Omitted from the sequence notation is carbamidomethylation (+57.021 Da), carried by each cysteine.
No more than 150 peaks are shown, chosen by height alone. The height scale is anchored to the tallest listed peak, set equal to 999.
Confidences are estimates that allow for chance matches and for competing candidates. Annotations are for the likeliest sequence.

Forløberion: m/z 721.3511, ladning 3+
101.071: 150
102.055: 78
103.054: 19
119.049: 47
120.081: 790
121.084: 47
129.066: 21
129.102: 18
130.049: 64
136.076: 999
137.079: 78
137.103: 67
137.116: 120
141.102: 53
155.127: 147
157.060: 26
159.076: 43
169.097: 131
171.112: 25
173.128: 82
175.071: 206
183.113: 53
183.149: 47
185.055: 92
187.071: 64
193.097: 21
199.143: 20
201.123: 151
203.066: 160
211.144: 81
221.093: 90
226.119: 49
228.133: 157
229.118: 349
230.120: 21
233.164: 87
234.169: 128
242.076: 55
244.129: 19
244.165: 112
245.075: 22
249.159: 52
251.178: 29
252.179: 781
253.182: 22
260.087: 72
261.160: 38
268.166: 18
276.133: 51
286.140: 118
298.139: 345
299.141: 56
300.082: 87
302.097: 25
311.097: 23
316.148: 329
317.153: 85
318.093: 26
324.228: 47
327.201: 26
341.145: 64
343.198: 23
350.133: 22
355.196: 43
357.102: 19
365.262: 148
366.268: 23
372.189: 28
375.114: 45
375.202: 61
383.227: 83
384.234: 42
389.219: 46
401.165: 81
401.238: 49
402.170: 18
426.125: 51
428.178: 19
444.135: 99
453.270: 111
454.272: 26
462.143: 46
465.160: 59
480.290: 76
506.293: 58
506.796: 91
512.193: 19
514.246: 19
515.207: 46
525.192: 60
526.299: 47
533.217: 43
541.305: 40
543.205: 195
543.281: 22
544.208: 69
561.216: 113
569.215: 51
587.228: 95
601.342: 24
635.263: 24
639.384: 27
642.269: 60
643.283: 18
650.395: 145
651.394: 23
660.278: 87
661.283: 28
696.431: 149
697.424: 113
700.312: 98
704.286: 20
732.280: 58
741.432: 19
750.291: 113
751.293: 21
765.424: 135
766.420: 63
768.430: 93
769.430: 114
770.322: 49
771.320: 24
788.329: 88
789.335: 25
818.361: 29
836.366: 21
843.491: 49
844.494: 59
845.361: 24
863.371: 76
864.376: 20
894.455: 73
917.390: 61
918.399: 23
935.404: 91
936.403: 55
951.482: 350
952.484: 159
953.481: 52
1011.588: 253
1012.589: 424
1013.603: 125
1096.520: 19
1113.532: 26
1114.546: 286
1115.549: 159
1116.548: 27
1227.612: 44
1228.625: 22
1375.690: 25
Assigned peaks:
ion	m/z
Imm-Y	136.076
Imm-F	120.081
y2	252.179
y9	951.482
int. LD	229.118
y10	1114.546
a2	175.071
b6-H2O	543.205
b2	203.066
y9 isotope	952.484
y10 isotope	1115.549
int. VQ	228.133
int. LD-CO	201.123
Imm-Q	101.071
y3	365.262
y1	155.127
y6	650.395
y7	765.424
y2-H2O	234.169
y1-H2O	137.116
int. DGL	286.140
b6	561.216
b5-H2O	444.135
b2-H2O	185.055
b9	935.404
int. YG	221.093
b8	788.329
b3-H2O	300.082
int. FL-CO	233.164
b7	660.278
int. IP	211.144
int. DGLD	401.165
Imm-E	102.055
Imm-Y isotope	137.079
y4	480.290
y8	894.455
int. SDG	260.087
b6-H2O isotope	544.208
int. GE	187.071
y7 isotope	766.420
b9-H2O	917.390
int. VQF	375.202
b7-H2O	642.269
int. YGED	465.160
b9 isotope	936.403
int. SDG-H2O	242.076
y9 2nd isotope	953.481
int. QF	276.133
int. GSV-H2O	226.119
b8-H2O	770.322
int. IP-CO	183.149
Imm-F isotope	121.084
int. QFL	389.219
b5	462.143
b4	375.114
y11	1227.612
int. GE-CO	159.076
a6	533.217
int. FL	261.160
b7 isotope	661.283
y10 2nd isotope	1116.548
int. VVQ	327.201
b3	318.093
int. GL	171.112
b8 isotope	789.335
int. GED	302.097
b8-H2O isotope	771.320
int. GSVV	343.198
y6 isotope	651.394
y3 isotope	366.268
b9-H2O isotope	918.399
y11 isotope	1228.625
int. YGE	350.133
int. ED	245.075
y2 isotope	253.182
int. LD isotope	230.120
int. YG-CO	193.097
int. VV	199.143
y10-H2O	1096.520
int. GSV	244.129
b4-H2O	357.102
int. DGLD isotope	402.170
Possible identities: {"DSDGSVVQFLYGEDGLDIPK(+8)": 0.99}
Monoisotopic mass: 2161.0306 Da | Intensity explained: 65% | Backbone bonds with an ion: 17 of 19 | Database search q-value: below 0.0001 | Source protein: DNA-directed RNA polymerase I subunit RPA1 (POLR1A, O95602) | Position in protein: 1009-1028 | Organism: Homo sapiens | Stretches of unproven order: D1-S2, G15-L16

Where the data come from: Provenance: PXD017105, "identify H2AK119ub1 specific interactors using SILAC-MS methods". Sample origin: Homo sapiens. The sample: strain: HEK293T; material: nuclear extract pull-down; extract: mononucleosome pull-down, in-gel digest; bait: H2AK119ub1 mononucleosome and unmodified H2A mononucleosome mixed. Digestion: trypsin. The instrument was Q Exactive, and the fragmentation method was HCD.